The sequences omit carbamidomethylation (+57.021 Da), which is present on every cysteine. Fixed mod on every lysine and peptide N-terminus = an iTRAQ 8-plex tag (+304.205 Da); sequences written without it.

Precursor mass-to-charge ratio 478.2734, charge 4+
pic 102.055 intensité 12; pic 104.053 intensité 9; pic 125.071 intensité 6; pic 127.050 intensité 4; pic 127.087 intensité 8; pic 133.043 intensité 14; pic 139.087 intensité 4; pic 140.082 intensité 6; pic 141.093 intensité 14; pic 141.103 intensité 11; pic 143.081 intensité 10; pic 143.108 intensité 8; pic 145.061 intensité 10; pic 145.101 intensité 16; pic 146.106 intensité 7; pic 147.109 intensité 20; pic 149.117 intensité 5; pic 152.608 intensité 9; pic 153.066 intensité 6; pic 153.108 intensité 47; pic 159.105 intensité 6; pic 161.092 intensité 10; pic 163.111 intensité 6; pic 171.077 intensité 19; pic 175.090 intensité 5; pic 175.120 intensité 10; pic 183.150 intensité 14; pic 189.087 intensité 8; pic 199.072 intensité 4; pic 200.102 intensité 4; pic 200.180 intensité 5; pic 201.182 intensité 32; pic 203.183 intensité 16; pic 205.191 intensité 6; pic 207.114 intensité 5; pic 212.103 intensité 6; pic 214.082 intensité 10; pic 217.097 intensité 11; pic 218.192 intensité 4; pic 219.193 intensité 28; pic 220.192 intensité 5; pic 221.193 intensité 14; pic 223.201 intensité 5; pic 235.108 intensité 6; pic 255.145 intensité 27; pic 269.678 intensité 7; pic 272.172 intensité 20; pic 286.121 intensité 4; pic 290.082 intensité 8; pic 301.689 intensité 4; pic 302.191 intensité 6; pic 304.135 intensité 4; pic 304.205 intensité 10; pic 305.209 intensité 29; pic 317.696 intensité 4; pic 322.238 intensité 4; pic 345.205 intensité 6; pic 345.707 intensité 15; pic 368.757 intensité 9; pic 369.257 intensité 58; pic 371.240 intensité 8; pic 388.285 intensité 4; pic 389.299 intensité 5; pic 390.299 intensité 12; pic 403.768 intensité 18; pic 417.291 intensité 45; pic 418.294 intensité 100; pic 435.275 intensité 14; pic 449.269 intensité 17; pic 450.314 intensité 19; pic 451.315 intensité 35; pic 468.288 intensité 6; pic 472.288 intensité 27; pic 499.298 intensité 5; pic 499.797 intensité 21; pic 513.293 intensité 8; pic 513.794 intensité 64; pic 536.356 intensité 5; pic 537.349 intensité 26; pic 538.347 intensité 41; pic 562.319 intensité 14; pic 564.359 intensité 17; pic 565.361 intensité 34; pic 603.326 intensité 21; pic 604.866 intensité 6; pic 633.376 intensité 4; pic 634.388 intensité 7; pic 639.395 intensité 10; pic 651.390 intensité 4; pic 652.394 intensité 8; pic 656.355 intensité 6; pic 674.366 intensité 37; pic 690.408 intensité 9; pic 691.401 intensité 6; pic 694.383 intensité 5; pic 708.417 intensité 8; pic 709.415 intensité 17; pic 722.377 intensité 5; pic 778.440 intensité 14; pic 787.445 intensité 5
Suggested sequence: KCEPIAMTVPR, probability 0.99
Mods: only the fixed ones; Calculated mass: 1909.0739 Da; Precursor mass error: -4.9 ppm; Share of listed intensity explained: 27%; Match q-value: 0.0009
Peak assignments:
102.055 → imm. E
104.053 → imm. M
133.043 → imm. C(cam)
175.120 → y1+
255.145 → y2-NH3+
272.172 → y2+
305.209 → tag ion
369.257 → b1++
371.240 → y3+
449.269 → b2++
472.288 → y4+
513.794 → b3++
562.319 → b4++
603.326 → y5+
656.355 → y6-H2O+
674.366 → y6+
787.445 → y7+

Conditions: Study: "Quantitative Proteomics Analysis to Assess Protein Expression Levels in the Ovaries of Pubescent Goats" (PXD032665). Species: Capra hircus. Enzyme: trypsin. Mass spectrometer used: Q Exactive HF.